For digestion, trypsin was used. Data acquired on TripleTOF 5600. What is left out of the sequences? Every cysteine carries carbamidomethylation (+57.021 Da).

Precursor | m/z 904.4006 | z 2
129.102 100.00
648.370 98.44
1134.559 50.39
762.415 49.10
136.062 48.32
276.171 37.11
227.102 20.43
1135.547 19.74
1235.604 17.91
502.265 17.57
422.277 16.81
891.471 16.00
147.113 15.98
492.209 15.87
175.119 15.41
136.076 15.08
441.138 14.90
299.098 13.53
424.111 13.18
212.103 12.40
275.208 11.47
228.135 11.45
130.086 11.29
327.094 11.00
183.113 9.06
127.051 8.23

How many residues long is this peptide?
Its length is 16 residues.

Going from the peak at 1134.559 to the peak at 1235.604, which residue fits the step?
The peaks are 101.045 apart, matching threonine (T) with residue mass 101.048.

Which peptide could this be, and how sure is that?
- DGGNNDTGWENPEFKK, firm, 99%

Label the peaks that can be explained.
| m/z | ion |
|---|---|
| 129.102 | y1-H2O |
| 130.086 | y1-NH3 |
| 147.113 | y1 |
| 212.103 | int NP |
| 227.102 | int PE |
| 275.208 | y2 |
| 276.171 | int FK |
| 327.094 | b4-NH3 |
| 422.277 | y3 |
| 441.138 | b5-NH3 |
| 502.265 | int PEFK |
| 648.370 | y5 |
| 762.415 | y6 |
| 1134.559 | y9 |
| 1235.604 | y10 |